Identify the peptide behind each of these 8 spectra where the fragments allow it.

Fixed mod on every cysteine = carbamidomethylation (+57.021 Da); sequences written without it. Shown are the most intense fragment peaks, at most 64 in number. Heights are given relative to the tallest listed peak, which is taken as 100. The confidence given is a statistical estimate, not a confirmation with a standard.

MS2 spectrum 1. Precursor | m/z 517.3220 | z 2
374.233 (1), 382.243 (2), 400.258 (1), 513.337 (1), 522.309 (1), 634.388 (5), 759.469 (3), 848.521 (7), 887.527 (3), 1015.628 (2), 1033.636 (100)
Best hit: GKK[+86.0368]IFVQK
Probability: 90%
Elemental formula: C49H84N12O12 | Calculated mass: 1032.6332 Da | Precursor error: -3.6 ppm | Precursor neutral mass: 1032.629 Da
Interpreted peaks: precursor (1033.636), y6 (848.521), y5 (634.388), b7 (887.527), b6 (759.469), b3-H2O (382.243), b4 (513.337), b3 (400.258), y3 (374.233)

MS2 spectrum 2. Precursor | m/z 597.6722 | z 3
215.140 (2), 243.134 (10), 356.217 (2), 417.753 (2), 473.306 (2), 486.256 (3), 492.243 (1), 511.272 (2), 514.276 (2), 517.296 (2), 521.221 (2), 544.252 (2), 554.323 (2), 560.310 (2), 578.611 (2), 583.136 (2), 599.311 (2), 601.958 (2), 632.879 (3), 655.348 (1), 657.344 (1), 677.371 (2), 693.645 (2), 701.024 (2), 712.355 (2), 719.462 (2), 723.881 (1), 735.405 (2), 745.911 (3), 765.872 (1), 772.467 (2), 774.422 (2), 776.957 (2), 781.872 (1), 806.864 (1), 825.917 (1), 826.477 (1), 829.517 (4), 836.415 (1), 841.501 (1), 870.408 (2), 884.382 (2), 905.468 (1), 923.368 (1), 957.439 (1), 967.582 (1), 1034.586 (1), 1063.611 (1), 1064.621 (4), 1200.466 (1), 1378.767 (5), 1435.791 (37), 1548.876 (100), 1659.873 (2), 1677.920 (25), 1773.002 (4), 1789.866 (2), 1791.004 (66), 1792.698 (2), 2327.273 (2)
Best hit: IELGDVTPHNIK[+86.0368]QLK
Probability: 35%
Precursor neutral mass: 1789.995 Da
Interpreted peaks: y13 (1548.876), precursor (1791.004), y12 (1435.791), y14 (1677.920), b2 (243.134), y11 (1378.767), y6 (829.517), a2 (215.140), b3 (356.217)

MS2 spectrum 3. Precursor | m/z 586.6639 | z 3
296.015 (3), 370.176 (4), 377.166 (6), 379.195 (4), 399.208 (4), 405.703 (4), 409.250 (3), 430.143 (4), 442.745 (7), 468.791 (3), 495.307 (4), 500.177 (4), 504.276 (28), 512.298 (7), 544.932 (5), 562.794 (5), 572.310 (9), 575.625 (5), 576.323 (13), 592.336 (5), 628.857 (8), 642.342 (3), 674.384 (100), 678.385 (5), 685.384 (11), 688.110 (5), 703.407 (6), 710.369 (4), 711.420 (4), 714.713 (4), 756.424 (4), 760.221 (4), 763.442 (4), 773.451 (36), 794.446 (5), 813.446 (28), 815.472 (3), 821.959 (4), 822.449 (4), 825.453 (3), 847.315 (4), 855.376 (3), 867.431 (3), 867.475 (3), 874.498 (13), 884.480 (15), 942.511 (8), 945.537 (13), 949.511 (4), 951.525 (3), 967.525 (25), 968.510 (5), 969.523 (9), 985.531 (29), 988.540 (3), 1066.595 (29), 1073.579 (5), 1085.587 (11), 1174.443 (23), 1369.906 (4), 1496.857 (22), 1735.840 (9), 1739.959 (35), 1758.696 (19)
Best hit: SQGK[+72.0211]VLQATVVAVGSGGK
Probability: 30%
Precursor neutral mass: 1756.970 Da
Interpreted peaks: y8 (674.384), y9 (773.451), b10-H2O (1066.595), b9 (985.531), y6 (504.276), b7 (813.446), b9-H2O (967.525), b8 (884.480), y10 (874.498), y11 (945.537), b6 (685.384), b5 (572.310), b8(2+) (442.745), b11(2+) (592.336), b9-NH3 (968.510), y9-NH3 (756.424)

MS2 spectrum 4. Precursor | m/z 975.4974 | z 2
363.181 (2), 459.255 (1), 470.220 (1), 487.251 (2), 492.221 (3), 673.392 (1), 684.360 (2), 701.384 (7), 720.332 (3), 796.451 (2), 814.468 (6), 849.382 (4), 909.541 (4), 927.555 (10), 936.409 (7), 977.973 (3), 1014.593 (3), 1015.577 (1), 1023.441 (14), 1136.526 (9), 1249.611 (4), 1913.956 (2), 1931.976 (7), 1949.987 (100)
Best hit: GTSQIK[+86.0368]LLSSEDIEGMR
Probability: 90%
Elemental formula: C81H140N22O31S | Calculated mass: 1948.9776 Da | Precursor error: +1.4 ppm | Precursor neutral mass: 1948.980 Da
Interpreted peaks: precursor (1949.987), y9 (1023.441), b8 (927.555), y10 (1136.526), b6 (701.384), y8 (936.409), b7 (814.468), y11 (1249.611), b8-H2O (909.541), y7 (849.382), y6 (720.332), y4 (492.221), b5 (487.251), y3 (363.181), b7-H2O (796.451), b6-NH3 (684.360), a6 (673.392), a5 (459.255), b5-NH3 (470.220)

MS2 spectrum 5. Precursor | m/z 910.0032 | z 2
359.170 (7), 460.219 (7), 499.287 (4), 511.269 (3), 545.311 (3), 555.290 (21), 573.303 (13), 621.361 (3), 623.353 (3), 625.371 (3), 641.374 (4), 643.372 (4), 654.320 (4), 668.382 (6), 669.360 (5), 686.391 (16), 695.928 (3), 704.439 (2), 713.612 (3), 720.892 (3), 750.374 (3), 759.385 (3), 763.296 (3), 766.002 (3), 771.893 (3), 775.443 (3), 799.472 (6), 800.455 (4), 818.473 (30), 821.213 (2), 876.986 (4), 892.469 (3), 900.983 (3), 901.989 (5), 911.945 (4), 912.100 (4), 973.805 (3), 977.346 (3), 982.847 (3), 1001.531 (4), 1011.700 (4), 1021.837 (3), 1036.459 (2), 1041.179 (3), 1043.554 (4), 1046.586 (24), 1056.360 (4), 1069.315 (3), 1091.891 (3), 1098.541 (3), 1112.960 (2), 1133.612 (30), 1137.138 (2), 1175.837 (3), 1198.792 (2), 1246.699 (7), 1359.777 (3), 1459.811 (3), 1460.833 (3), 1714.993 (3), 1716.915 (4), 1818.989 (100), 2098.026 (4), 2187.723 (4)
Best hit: DSRIK[+86.0368]LM[+15.9949]SEILNGIK
Probability: 30%
Precursor neutral mass: 1817.992 Da
Interpreted peaks: y10 (1133.612), b5 (686.391), b3 (359.170), b5-H2O (668.382), b6 (799.472), b5-NH3 (669.360), y13-NH3(2+) (800.455), precursor-H2O(2+) (900.983), y12 (1460.833), b13-NH3(2+) (771.893)

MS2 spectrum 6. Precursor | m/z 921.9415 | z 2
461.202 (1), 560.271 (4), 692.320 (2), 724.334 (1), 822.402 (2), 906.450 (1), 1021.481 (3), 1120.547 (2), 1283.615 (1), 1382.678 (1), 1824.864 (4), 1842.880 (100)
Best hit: SPFEVYVDK[+86.0368]SQGDASK
Probability: 40%
Precursor neutral mass: 1841.868 Da
Interpreted peaks: precursor (1842.880), b5 (560.271), y9 (1021.481), b7 (822.402), y7 (692.320), y10 (1120.547), y8 (906.450), b4 (461.202), y11 (1283.615), y12 (1382.678)

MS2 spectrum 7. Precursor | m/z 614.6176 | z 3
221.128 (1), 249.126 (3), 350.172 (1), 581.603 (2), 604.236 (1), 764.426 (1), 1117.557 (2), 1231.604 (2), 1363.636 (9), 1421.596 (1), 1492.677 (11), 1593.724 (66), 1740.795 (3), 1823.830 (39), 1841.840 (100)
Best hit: TFTEMDSHEEK[+86.0368]VFR
Probability: 90%
Elemental formula: C80H120N20O28S | Calculated mass: 1840.8302 Da | Precursor error: +0.4 ppm | Organism: Mus musculus | Precursor neutral mass: 1840.831 Da
Interpreted peaks: precursor (1841.840), y12 (1593.724), y11 (1492.677), y10 (1363.636), y13 (1740.795), b2 (249.126), y8 (1117.557), y5 (764.426), b10(2+) (604.236), b3 (350.172), b11 (1421.596), a2 (221.128)

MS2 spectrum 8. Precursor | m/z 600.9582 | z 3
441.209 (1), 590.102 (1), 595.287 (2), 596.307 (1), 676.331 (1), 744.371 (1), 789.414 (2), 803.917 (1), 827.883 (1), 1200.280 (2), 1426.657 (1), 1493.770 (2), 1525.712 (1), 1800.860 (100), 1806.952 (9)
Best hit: RK[+72.0211]EEEHMIDWVEK
Probability: 35%
Precursor neutral mass: 1799.853 Da
Interpreted peaks: precursor (1800.860), y6 (789.414), precursor-NH3(3+) (595.287), b11 (1525.712), b6(2+) (441.209), y5 (676.331), b12(2+) (827.883)

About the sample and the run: Organism(s): Mus musculus. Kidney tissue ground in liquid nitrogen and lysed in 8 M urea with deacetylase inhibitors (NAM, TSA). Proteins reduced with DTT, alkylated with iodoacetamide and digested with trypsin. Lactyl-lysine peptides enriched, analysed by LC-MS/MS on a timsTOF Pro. The digesting enzyme was trypsin. MS/MS acquired on timsTOF Pro. Charge deconvolution was applied to those fragments whose charge was readable.